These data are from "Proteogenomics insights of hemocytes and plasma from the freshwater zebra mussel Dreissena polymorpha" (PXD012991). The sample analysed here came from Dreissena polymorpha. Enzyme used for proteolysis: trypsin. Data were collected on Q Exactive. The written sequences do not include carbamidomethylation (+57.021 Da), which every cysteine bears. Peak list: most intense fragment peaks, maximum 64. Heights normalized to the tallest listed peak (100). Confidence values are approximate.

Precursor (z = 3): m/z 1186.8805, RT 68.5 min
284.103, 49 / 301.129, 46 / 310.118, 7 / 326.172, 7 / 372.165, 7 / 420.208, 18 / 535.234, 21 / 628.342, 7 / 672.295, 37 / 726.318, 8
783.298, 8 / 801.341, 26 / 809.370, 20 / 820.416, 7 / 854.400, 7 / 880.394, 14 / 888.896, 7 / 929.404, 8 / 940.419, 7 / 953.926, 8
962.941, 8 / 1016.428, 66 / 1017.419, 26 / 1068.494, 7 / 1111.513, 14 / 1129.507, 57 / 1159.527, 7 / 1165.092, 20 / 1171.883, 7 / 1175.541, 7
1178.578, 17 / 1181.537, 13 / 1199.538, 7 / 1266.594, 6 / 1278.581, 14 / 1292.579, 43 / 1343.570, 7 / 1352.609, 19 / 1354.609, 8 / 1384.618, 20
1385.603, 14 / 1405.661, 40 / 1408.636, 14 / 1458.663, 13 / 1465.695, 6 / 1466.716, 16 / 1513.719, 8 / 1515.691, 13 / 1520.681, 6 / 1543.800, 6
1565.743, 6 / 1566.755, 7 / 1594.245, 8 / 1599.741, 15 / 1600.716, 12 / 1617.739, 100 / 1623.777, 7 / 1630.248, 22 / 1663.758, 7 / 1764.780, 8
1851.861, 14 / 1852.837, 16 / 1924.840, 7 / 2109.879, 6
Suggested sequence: WNAGTNVLFTHHAEESFPDLYLSQEHDADSK (99%)
Modifications: none; Explained intensity: 67%; Bonds covered: 19 of 30; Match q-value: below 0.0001; Source protein: SAM-dependent MTase RsmB/NOP-type domain-containing protein (DPMN_169396, A0A9D4IC68); Protein's organism: Dreissena polymorpha
Peaks accounted for:
y4 420.208
y5 535.234
y6 672.295
y7 801.341
y8 929.404
y9 1016.428
y10 1129.507
y11 1292.579
y12 1405.661
y13 1520.681
y14 1617.739
y14(2+) 809.370
y15 1764.780
y16 1851.861
y20(2+) 1159.527
y22(2+) 1278.581
y24(2+) 1408.636
y27(2+) 1565.743
y28(2+) 1594.245
b2 301.129
b3 372.165
b15(2+) 854.400
y10-18 1111.513
y14-18 1599.741
y14-17 1600.716
y23-17(2+) 1343.570
b2-17 284.103
b7-17 726.318
b16-18(2+) 888.896
b17-17 1924.840
b17-17(2+) 962.941
b19-18(2+) 1068.494
internal PDL 326.172